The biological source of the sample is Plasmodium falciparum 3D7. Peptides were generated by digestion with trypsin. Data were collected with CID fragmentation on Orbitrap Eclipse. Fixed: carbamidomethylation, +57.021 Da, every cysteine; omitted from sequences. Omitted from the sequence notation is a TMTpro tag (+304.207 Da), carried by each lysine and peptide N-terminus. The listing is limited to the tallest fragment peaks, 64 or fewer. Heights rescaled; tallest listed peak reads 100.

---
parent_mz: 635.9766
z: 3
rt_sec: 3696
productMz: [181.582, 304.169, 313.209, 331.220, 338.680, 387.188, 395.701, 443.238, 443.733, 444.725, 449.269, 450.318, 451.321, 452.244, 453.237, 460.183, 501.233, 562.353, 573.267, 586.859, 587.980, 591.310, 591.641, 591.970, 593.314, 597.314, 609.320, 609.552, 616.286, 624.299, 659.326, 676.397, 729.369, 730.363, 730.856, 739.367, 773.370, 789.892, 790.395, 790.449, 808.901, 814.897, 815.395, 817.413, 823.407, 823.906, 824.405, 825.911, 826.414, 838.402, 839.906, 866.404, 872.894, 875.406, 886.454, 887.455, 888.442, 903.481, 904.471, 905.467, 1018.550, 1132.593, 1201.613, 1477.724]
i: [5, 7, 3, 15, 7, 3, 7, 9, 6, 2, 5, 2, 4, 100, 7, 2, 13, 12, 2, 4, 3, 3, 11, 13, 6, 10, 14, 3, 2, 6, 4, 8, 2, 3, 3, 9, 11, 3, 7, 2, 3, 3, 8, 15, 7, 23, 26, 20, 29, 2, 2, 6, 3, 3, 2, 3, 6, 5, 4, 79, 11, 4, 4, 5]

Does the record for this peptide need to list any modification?
Yes. Modification entry: phosphorylation on S9.

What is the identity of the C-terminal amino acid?
R, that is, arginine.

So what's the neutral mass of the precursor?
Computed: 1904.908 Da. Method: (m/z − 1.00728) × 3.

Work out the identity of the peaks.
y2 (331.220); y4^2 (304.169); y7^2 (501.233); b2 (449.269); b3 (562.353); b4 (676.397); b6 (905.467); b7 (1018.550); b8 (1132.593); b12^2 (866.404); y2-H2O (313.209); y3-NH3 (443.238); y5-H3PO4^2 (338.680); y6-H3PO4 (790.395); y6-H3PO4^2 (395.701); y7-H3PO4 (903.481); y7-H3PO4^2 (452.244); b6-H2O (887.455); b6-NH3 (888.442); b9-H3PO4 (1201.613); b11-H3PO4 (1477.724); b12-H3PO4^2 (817.413)

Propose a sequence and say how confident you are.
GSINNDINS(ph)FERR [0.99]

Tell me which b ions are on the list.
b2, b3, b4, b6, b7, b8 and b12.

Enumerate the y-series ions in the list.
y2, y4 and y7.

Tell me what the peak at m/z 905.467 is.
Identity of m/z 905.467: b6 - the first 6 residues (GSINND), charge 1+.

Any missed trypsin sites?
Yes: after R12 (1 in all).